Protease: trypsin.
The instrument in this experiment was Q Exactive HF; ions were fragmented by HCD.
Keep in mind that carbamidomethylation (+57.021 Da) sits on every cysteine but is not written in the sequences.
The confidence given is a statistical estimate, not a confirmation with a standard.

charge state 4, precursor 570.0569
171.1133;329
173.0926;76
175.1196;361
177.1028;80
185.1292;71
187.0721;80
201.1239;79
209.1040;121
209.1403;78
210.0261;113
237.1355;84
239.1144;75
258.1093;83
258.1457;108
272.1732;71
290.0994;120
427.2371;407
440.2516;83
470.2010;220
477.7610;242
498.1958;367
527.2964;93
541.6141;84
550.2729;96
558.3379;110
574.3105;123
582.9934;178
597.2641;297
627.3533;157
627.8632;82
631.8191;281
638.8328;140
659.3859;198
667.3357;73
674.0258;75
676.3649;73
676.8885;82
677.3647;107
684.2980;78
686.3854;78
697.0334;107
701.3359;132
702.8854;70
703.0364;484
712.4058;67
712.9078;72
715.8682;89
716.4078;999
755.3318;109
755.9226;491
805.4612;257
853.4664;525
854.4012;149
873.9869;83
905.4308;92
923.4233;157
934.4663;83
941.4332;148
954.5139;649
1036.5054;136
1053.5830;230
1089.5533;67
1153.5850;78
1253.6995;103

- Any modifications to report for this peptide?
  Modifications to report: none.

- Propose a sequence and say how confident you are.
  GISSDAHVSAVSLVTHGTAQAIR (secure, 99%)

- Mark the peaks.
  716.41 is y_7; 954.51 is y_9; 853.47 is y_8; 755.92 is y_15^2; 703.04 is y_21^3; 427.24 is y_8^2; 175.12 is y_1; 171.11 is b_2; 805.46 is y_16^2; 477.76 is y_9^2; 1053.58 is y_10; 659.39 is y_6; 582.99 is y_17^3; 627.35 is y_12^2; 854.40 is b_9; 209.10 is AH internal; 290.10 is SSD internal; 558.34 is y_5; 258.15 is b_3; 1253.70 is y_12; 527.30 is y_10^2; 237.14 is HV internal; 873.99 is y_17^2; 676.89 is y_13^2; 187.07 is DA internal; 201.12 is IS internal; 209.14 is HV-CO internal; 173.09 is TA internal; 674.03 is y_20^3; 239.11 is TH internal; 712.91 is y_14^2 M+1; 185.13 is AI internal; 712.41 is y_14^2

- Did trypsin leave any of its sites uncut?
  Missed sites: 0.

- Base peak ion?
  The ion y_7 accounts for m/z 716.4078: the last 7 residues (GTAQAIR), charge 1+.